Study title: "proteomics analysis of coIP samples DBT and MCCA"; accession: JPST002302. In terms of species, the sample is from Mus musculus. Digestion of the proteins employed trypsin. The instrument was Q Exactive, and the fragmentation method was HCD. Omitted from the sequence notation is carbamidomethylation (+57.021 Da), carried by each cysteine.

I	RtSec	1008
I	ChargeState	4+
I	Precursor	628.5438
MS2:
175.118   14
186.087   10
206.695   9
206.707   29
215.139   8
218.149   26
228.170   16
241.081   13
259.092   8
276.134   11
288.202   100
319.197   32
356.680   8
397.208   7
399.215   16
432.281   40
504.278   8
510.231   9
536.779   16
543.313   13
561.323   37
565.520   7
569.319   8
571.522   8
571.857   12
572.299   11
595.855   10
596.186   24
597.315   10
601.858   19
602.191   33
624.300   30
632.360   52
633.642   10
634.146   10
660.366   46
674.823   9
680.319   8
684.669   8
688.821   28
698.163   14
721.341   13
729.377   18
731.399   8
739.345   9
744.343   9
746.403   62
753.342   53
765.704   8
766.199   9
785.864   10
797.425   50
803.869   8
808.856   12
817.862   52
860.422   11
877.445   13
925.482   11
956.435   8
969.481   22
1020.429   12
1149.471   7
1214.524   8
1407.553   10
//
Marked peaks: 186.087 = internal NA | 215.139 = internal LT | 218.149 = y2 | 228.170 = b2 | 241.081 = internal EE-H2O | 259.092 = internal EE | 319.197 = y3 | 432.281 = y4 | 543.313 = y5-H2O | 561.323 = y5 | 624.300 = b10 2+ | 632.360 = y6 | 688.821 = b11 2+ | 729.377 = y7-NH3 | 744.343 = b12-H2O 2+ | 746.403 = y7 | 753.342 = b12 2+ | 808.856 = b13-H2O 2+ | 817.862 = b13 2+ | 860.422 = y8-NH3 | 877.445 = y8
Rank 1: VKEM(+15.99)TERLEDEEEMNAELTAK - near certain
Mods: oxidation on M4
Calculated monoisotopic mass: 2510.1516 Da
Precursor mass error: -2.2 ppm
Intensity explained: 45%
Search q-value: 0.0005
Stretches of unproven order: V1-K2, E3-D10, A20-K21